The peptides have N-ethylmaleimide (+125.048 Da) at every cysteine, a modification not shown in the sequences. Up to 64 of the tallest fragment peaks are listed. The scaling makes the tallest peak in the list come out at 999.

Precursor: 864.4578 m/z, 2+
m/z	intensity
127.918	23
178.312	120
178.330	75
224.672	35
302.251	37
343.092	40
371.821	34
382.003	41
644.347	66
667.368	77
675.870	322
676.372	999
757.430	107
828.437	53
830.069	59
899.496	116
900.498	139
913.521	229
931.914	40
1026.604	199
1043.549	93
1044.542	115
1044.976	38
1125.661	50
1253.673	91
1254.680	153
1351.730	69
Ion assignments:
* 676.372 = y14-NH3^2
* 675.870 = y14-H2O^2
* 913.521 = y10
* 1026.604 = y11
* 757.430 = y8
* 1351.730 = y14-NH3
* 644.347 = y7
Sequence: MLDDQVIGVLGGGQLGR
Estimated confidence: 90%
Alternatives: none found
Cleavages seen: 4 of 16; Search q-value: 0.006; Source protein: Phosphoribosylaminoimidazole carboxylase (AAT19DRAFT_12132, A0A2T0AFF2); Position in protein: 1-17; Species: Rhodotorula toruloides; Precursor neutral mass: 1726.901 Da

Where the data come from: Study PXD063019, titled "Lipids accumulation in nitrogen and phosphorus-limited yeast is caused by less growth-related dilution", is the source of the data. Species listed for the study: Yarrowia lipolytica and Rhodotorula toruloides. Sample details: strain: IFO0880; material: cells; method: label-free data-dependent acquisition, Orbitrap Fusion Lumos. Digestion: trypsin. Ions fragmented via HCD.